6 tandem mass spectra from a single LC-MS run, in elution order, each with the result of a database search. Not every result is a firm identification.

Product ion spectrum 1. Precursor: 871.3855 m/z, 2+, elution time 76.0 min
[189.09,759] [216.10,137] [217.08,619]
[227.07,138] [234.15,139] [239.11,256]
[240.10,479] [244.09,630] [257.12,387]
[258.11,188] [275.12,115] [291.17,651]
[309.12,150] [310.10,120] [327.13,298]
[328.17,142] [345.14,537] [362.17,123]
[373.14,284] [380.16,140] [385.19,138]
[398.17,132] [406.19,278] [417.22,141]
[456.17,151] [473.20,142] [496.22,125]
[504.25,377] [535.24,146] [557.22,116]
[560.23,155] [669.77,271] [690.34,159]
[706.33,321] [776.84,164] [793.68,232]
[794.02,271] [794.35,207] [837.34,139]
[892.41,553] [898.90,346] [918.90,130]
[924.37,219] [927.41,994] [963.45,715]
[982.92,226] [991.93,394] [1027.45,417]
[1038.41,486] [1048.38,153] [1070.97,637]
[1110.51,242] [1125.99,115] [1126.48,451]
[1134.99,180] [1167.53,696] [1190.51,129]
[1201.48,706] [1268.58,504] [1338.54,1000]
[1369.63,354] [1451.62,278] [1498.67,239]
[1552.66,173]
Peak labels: {"417.22": "y4", "504.25": "y5", "706.33": "y6", "892.41": "y7", "963.45": "y8", "1110.51": "y9", "1167.53": "y10", "1268.58": "y11", "1369.63": "y12", "1498.67": "y13", "244.09": "b2", "373.14": "b3", "227.07": "b2-NH3", "456.17": "b4-H2O", "557.22": "b5-H2O", "216.10": "a2", "345.14": "a3"}
Proposed peptides:
* DQETTGFAWW(ox)SGNAR (45%)
* DQETTGFAW(ox)WSGNAR (30%)

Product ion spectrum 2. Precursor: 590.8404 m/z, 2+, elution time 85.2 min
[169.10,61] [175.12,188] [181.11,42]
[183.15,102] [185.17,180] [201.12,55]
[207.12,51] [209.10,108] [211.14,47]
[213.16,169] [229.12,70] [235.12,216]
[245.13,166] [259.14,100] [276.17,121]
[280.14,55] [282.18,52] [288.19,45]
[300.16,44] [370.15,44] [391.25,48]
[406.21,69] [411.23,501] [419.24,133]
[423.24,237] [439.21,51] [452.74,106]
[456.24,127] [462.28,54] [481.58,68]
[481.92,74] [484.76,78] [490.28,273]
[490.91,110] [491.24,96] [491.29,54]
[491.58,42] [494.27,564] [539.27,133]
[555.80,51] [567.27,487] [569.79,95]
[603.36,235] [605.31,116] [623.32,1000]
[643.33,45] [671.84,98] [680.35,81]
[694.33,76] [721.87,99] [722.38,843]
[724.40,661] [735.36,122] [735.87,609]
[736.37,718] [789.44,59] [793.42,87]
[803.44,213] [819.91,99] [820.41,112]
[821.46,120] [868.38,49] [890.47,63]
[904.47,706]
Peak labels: {"175.12": "y1", "724.40": "y6", "821.46": "y7", "411.23": "y7 2+", "484.76": "y8 2+", "213.16": "b2", "803.44": "y7-H2O", "185.17": "a2"}
Proposed peptides:
* LVFPEE(-h2o)VLPR (20%)
* LVFPE(-h2o)EVLPR (20%)

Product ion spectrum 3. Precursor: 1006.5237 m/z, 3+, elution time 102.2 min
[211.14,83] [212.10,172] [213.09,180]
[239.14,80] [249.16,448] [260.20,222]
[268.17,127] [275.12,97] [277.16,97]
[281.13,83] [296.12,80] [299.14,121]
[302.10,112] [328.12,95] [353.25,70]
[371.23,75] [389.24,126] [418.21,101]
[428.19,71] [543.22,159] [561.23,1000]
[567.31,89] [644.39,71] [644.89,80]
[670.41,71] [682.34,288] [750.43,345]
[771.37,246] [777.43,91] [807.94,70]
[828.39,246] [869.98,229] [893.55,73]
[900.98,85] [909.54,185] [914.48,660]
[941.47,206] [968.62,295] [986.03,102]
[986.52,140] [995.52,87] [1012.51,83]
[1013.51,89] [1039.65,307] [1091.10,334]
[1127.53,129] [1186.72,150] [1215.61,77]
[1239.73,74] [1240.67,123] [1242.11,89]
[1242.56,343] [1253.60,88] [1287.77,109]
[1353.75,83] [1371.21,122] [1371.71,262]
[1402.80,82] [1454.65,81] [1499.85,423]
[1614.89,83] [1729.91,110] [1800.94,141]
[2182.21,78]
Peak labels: {"260.20": "y2", "389.24": "y3", "968.62": "y8", "1039.65": "y9", "1186.72": "y10", "1287.77": "y11", "644.39": "y11 2+", "1402.80": "y12", "1499.85": "y13", "750.43": "y13 2+", "1614.89": "y14", "807.94": "y14 2+", "1729.91": "y15", "1800.94": "y16", "900.98": "y16 2+", "986.03": "y18 2+", "1091.10": "y20 2+", "1371.21": "y26 2+", "914.48": "y26 3+", "277.16": "b2", "371.23": "y3-H2O", "1242.11": "b24-H2O 2+", "249.16": "a2", "212.10": "int PGG", "268.17": "int PLG", "299.14": "int PGGS", "302.10": "int ADD", "328.12": "int DDP", "561.23": "int PGGSFD", "567.31": "int PLGLAD", "644.89": "y11 2+ iso1", "1371.71": "y26 2+ iso1"}
Proposed peptides:
* LYPGGSFDPLGLADDPDTFAE(-h2o)LKVKEIK (75%)
* LYPGGSFDPLGLADDPDTFAELKVKE(-h2o)IK (10%)

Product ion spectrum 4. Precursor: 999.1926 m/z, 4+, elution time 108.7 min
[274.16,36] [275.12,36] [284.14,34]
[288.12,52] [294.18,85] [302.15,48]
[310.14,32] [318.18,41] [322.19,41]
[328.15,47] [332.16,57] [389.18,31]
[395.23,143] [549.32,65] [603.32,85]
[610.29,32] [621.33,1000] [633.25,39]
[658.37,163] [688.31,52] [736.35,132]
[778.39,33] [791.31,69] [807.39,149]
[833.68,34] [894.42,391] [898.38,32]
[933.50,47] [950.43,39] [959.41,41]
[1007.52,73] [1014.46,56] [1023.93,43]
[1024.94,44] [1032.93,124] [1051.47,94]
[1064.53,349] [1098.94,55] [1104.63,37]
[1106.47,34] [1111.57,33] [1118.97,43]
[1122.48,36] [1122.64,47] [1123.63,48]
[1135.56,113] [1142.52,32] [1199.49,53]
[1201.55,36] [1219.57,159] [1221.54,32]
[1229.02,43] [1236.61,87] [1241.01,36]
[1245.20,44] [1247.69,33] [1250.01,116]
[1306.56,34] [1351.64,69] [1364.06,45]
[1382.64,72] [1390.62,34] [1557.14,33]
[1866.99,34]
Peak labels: {"294.18": "y2", "395.23": "y3", "621.33": "y5", "736.35": "y6", "807.39": "y7", "894.42": "y8", "1007.52": "y9", "1064.53": "y10", "1135.56": "y11", "1236.61": "y12", "1351.64": "y13", "1032.93": "y19 2+", "1106.47": "y20 2+", "1199.49": "y22 2+", "318.18": "b3", "778.39": "b7", "950.43": "b9", "1051.47": "b10", "1219.57": "b12", "1382.64": "b13", "603.32": "y5-H2O", "1023.93": "y19-H2O 2+", "1201.55": "b12-H2O", "288.12": "int TGE", "302.15": "int GPF", "310.14": "int PET-H2O", "328.15": "int PET", "332.16": "int PFS", "389.18": "int GPFS", "633.25": "int PFSEGD"}
Proposed peptides:
* FLGPFSEGDTPAYLTGEFPGDYGWDTAGLSADPETFK + a potassium ion in place of a proton (+37.956 Da) (site open) (90%)

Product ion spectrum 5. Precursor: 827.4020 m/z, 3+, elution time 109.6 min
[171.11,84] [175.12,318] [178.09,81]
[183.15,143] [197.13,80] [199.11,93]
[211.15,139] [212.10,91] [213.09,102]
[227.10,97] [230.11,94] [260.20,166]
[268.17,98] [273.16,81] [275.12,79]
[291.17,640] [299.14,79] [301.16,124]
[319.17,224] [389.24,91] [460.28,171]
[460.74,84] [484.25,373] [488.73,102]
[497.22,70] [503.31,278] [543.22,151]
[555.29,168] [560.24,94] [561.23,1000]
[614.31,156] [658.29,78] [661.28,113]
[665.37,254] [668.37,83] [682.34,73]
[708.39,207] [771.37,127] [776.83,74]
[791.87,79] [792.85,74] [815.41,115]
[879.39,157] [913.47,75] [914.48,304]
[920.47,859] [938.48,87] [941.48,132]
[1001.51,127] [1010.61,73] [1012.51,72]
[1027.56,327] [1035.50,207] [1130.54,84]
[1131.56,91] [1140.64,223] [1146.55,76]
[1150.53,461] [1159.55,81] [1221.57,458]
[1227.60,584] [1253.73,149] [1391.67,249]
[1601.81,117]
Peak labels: {"260.20": "y2", "389.24": "y3", "460.28": "y4", "708.39": "y6", "920.47": "y8", "460.74": "y8 2+", "1035.50": "y9", "1150.53": "y10", "1221.57": "y11", "1391.67": "y13", "1601.81": "y15", "319.17": "b2", "879.39": "b8", "1146.55": "b11", "301.16": "b2-H2O", "291.17": "a2", "212.10": "int PGG", "268.17": "int PLG", "299.14": "int PGGS", "561.23": "int PGGSFD", "661.28": "int PDTFAE"}
Proposed peptides:
* (ac)-LYPGGSFDPLGLADDPDTFAELK (85%)

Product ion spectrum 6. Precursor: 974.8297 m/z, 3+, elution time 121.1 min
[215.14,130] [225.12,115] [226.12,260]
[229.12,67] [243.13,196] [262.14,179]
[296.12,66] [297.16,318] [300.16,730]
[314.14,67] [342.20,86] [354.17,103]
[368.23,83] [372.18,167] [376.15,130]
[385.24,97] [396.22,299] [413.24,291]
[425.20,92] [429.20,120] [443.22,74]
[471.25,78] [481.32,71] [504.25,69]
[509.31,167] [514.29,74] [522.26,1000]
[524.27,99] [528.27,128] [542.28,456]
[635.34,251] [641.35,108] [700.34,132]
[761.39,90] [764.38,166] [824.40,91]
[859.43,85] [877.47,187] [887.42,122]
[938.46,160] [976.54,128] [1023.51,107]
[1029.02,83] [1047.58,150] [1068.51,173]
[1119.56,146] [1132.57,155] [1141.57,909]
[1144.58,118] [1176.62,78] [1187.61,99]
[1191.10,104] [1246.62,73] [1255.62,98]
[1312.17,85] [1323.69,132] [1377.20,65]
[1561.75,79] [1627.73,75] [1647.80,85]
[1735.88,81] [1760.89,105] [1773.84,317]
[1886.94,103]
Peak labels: {"262.14": "y2", "425.20": "y3", "522.26": "y4", "635.34": "y5", "764.38": "y6", "877.47": "y7", "976.54": "y8", "1047.58": "y9", "1176.62": "y10", "1323.69": "y11", "1773.84": "y15", "887.42": "y15 2+", "1029.02": "y18 2+", "1141.57": "y20 2+", "1191.10": "y21 2+", "1255.62": "y22 2+", "1312.17": "y23 2+", "300.16": "b3", "413.24": "b4", "542.28": "b5", "641.35": "b6", "504.25": "y4-H2O", "1132.57": "y20-H2O 2+", "1246.62": "y22-H2O 2+", "524.27": "b5-H2O", "385.24": "a4", "514.29": "a5", "215.14": "int EI-CO", "225.12": "int EI-H2O", "226.12": "int PQ", "229.12": "int VE", "243.13": "int EI", "297.16": "int PQA", "342.20": "int VEI", "354.17": "int EIE-H2O", "372.18": "int EIE", "376.15": "int PYD", "396.22": "int VPQA", "471.25": "int VEIE", "509.31": "int PQAVL"}
Proposed peptides:
* AVEIEVPQAVLPDTVFEAVIELPYDK with a calcium ion in place of two protons (+37.947 Da); the site is not settled (90%)

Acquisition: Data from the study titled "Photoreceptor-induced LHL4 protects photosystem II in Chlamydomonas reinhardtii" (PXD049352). The analysed material came from Chlamydomonas reinhardtii. The study examines how the LHC-like protein LHL4, induced by UV-B and blue light photoreceptor signalling in Chlamydomonas reinhardtii, protects photosystem II under light stress. Crosslinking mass spectrometry was applied to LHL4-containing blue native gel bands from thylakoids to map its interaction with monomeric photosystem II core complexes. Proteins were digested with trypsin. Data acquired on Orbitrap Exploris 480.